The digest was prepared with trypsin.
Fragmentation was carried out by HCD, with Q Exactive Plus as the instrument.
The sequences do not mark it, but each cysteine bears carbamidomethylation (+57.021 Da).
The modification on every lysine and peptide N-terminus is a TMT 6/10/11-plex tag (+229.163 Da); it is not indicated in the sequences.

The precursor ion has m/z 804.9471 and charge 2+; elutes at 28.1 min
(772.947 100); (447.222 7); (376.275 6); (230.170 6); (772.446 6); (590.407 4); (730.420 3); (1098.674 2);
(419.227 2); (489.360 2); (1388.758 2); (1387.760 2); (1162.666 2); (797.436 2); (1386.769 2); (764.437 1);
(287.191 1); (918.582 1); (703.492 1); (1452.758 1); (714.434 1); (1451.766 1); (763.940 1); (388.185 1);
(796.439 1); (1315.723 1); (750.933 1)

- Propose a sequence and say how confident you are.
  GCPM[+15.9949]SQITLK (0.99)

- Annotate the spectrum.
  intact tag = 230.17; b(1) = 287.19; y(1) = 376.28; a(2) = 419.23; b(2) = 447.22; y(2) = 489.36; y(3) = 590.41; y(4) = 703.49; precursor-CH4SO²⁺ = 772.95; precursor-NH3²⁺ = 796.44; y(6) = 918.58; y(8)-CH4SO = 1098.67; y(8) = 1162.67

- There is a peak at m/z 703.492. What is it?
  That peak, m/z 703.492, is y(4): the last 4 residues (ITLK), charge 1+.

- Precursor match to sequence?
  The mass error is +1.0 ppm, as the calculated m/z is 804.9463.